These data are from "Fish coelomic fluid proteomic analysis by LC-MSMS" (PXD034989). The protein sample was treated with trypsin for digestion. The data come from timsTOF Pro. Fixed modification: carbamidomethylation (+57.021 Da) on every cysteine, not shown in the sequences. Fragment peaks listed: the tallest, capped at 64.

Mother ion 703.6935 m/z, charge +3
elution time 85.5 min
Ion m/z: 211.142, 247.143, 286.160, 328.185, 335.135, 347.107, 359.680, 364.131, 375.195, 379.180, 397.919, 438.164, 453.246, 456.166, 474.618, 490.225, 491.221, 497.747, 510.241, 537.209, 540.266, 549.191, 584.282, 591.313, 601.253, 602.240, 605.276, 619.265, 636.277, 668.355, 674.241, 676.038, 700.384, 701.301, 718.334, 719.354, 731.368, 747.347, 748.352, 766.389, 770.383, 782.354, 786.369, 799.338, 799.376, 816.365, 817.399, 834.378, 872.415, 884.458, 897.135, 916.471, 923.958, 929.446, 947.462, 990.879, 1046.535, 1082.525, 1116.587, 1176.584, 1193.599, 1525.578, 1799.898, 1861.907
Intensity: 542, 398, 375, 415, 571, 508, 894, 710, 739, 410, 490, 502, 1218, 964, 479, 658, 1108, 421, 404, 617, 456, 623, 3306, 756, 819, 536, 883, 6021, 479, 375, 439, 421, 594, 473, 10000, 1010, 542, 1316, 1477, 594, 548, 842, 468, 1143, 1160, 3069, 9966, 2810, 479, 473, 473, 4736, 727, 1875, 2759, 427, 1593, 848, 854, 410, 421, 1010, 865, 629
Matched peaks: 375.20 (y3 +NNK); 490.23 (y4 +D); 619.27 (y5 +E); 718.33 (y6 +V); 817.40 (y7 +V); 916.47 (y8 +V); 1116.59 (y10 +SL); 247.14 (b2 +FV); 1193.60 (b10); 601.25 (y5-H2O); 602.24 (y5-NH3); 701.30 (y6-NH3); 211.14 (int. PL); 328.19 (int. VVE); 453.25 (int. PLNQ); 537.21 (int. NQMY); 584.28 (int. PLNQM); 747.35 (int. PLNQMY)
Rank 1: FVPLNQMYSLVVVEDNNK (confidence 0.90)
Modifications: none
Chemical formula: C95H149N23O29S
Monoisotopic mass: 2108.0612 Da
Mass error: -1.2 ppm
Bonds covered: 8 of 17
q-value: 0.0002
Neutral mass: 2108.059 Da
Residues the ladder does not order: F1-V2, P3-Y8, S9-L10, N16-K18